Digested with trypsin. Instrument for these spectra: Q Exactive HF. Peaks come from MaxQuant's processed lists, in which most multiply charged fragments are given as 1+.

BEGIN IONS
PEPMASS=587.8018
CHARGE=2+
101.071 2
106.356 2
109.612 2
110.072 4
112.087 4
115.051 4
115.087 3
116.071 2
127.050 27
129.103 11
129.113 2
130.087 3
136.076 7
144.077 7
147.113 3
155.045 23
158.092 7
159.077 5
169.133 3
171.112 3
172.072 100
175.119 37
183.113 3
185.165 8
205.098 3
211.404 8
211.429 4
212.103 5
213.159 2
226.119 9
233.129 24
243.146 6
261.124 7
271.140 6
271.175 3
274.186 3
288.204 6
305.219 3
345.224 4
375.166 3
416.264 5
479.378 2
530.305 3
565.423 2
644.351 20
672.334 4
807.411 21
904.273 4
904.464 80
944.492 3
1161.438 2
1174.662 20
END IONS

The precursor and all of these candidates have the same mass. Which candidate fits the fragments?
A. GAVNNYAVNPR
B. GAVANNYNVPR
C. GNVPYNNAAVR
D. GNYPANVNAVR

(C)

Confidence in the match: 99%
Fragment matches:
175.119  y1
274.186  y2
345.224  y3
416.264  y4
530.305  y5
644.351  y6
807.411  y7
904.464  y8
172.072  b2
271.140  b3
158.092  y1-17
155.045  b2-17
144.077  a2
243.146  a3
171.112  int(AV)
233.129  int(PY-28)
261.124  int(PY)
375.166  int(PYN)
112.087  imm R-17
129.113  imm R
136.076  imm Y